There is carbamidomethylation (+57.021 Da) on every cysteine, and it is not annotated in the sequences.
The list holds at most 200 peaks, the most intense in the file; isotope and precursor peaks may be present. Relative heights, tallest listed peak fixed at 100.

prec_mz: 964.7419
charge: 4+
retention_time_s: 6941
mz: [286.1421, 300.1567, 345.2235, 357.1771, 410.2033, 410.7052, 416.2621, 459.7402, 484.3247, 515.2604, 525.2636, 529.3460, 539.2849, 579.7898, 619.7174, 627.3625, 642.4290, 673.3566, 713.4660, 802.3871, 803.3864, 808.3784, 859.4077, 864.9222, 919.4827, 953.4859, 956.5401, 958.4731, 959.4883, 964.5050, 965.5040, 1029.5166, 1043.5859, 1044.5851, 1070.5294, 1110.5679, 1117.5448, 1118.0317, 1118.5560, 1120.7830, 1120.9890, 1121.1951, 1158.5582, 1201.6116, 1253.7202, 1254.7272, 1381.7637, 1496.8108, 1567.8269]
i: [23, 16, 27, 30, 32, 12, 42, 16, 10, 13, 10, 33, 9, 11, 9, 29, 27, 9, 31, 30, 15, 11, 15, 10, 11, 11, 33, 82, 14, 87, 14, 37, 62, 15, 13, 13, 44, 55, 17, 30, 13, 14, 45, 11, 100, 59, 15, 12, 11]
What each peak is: 286.14 -> EGV internal; 300.16 -> IEG internal; 345.22 -> y3; 357.18 -> DQL internal; 416.26 -> y4; 515.26 -> b9++; 529.35 -> y5; 579.79 -> b10++; 627.36 -> y12++; 642.43 -> y6; 713.47 -> y7; 802.39 -> b6; 803.39 -> b6 isotope; 808.38 -> b14++; 859.41 -> b7; 864.92 -> b15++; 956.54 -> y9; 958.47 -> b8; 1029.52 -> b9; 1043.59 -> y10; 1044.59 -> y10 isotope; 1158.56 -> b10; 1253.72 -> y12; 1254.73 -> y12 isotope
Match: RQQM(ox)IEGVAEVDDQLGELFLADEPISNEALIAAVR
Confidence: 0.90
Other contenders: none
Modified residues: oxidation on M4
Calculated mass: 3854.9360 Da
Mass error: +0.6 ppm
Share of listed intensity explained: 62%
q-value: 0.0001
Source protein: Elongation factor G (fusA, A0AAE6FYJ3)
Protein's organism: Myxococcus xanthus
Observed mass: 3854.938 Da

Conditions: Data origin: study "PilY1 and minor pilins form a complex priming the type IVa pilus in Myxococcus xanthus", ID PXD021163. The analysed material came from Myxococcus xanthus DK 1622. Sample details: strain: DK1622 derivative. Enzyme used for proteolysis: trypsin. Acquisition was done on Q Exactive.